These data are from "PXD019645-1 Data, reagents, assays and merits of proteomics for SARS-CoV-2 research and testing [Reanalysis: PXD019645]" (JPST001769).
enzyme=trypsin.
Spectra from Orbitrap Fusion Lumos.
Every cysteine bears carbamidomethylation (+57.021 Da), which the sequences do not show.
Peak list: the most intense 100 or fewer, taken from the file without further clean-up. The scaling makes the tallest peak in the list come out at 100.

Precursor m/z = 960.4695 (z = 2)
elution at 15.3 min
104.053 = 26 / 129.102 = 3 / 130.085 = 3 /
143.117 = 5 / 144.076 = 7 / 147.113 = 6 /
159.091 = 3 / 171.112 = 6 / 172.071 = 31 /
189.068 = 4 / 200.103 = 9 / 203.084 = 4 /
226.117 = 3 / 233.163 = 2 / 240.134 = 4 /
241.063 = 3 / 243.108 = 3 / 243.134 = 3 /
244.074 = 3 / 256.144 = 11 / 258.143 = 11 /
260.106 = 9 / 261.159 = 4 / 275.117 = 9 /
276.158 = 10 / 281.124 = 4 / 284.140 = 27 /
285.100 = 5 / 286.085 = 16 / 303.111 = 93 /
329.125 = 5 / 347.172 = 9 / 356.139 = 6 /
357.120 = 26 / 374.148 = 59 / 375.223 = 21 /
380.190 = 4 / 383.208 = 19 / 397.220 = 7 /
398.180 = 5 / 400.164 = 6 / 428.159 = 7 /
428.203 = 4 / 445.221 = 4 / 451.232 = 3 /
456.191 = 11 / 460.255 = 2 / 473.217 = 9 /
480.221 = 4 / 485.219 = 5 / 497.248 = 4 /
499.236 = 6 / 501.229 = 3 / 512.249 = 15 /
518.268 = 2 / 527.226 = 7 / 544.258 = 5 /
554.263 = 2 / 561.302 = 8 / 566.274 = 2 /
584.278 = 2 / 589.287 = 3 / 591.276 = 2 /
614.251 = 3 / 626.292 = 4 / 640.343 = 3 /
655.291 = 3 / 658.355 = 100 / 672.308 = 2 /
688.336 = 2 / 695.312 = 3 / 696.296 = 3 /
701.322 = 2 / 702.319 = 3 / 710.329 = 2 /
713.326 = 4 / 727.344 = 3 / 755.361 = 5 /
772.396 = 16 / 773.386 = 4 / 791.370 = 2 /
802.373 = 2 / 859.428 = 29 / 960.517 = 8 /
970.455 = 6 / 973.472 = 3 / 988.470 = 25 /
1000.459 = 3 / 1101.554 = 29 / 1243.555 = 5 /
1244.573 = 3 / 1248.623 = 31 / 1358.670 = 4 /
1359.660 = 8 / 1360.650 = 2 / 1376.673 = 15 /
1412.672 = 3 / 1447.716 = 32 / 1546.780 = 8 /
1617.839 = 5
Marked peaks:
147.113	y1
276.158	y2
375.223	y3
561.302	y4
658.355	y5
772.396	y6
859.428	y7
988.470	y8
1101.554	y9
1248.623	y10
1376.673	y11
1447.716	y12
1546.780	y13
172.071	b2
303.111	b3
374.148	b4
473.217	b5
544.258	b6
672.308	b7
129.102	y1-H2O
130.085	y1-NH3
258.143	y2-H2O
640.343	y5-H2O
970.455	y8-H2O
1358.670	y11-H2O
1359.660	y11-NH3
285.100	b3-H2O
286.085	b3-NH3
356.139	b4-H2O
357.120	b4-NH3
456.191	b5-NH3
527.226	b6-NH3
655.291	b7-NH3
144.076	a2
275.117	a3
445.221	a5
143.117	internal AV-CO
171.112	internal AV
189.068	internal GM
200.103	internal AQ
203.084	internal MA
233.163	internal FL-CO
243.134	internal LE
256.144	internal PW-CO
260.106	internal GMA
261.159	internal FL
284.140	internal PW
347.172	internal AQF
383.208	internal PWV
398.180	internal NPW
460.255	internal AQFL
497.248	internal NPWV
512.249	internal PWVE
104.053	immonium M
159.091	immonium W
Suggested sequence: NGMAVAQFLESNPWVEK (0.99)
Precursor error: -0.1 ppm
Share of listed intensity explained: 84%
Cleavages seen: 15 of 16
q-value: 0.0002